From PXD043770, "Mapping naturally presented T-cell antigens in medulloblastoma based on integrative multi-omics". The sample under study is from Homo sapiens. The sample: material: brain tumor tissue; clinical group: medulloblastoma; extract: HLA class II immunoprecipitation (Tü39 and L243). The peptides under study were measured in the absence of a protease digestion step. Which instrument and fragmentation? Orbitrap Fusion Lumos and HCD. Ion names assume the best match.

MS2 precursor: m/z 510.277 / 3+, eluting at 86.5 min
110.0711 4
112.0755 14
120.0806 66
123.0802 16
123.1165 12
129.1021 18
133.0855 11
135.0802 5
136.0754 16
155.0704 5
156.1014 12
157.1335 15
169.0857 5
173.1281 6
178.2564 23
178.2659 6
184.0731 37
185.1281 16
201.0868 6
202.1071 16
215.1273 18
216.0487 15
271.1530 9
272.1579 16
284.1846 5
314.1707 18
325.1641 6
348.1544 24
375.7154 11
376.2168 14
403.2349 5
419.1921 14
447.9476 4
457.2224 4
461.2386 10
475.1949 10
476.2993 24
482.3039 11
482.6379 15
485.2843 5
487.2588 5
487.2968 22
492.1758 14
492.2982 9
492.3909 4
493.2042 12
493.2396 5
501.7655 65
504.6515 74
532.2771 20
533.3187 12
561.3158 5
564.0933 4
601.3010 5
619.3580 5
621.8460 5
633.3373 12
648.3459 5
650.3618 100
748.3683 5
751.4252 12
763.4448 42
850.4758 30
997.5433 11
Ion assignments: 487.2968 (y4+); 650.3618 (y5+); 763.4448 (y6+); 850.4758 (y7+); 997.5433 (y8+); 185.1281 (b2+); 314.1707 (b3+); 461.2386 (b4+); 532.2771 (b5+); 633.3373 (y5-NH3+); 748.3683 (b7-H2O+); 157.1335 (a2+); 348.1544 (int AEF); 419.1921 (int AEFA); 561.3158 (int LYRQ); 120.0806 (imm F); 136.0754 (imm Y)
Top candidate: LAEFAFSLYRQLA (prob. 0.99)
Modified residues: none | Chemical formula: C73H109N17O19 | Theoretical neutral mass: 1527.8086 Da | Intensity explained: 41% | Bond coverage: 8 of 12 | Order not fixed by the main ion series: L1-A2, R10-A13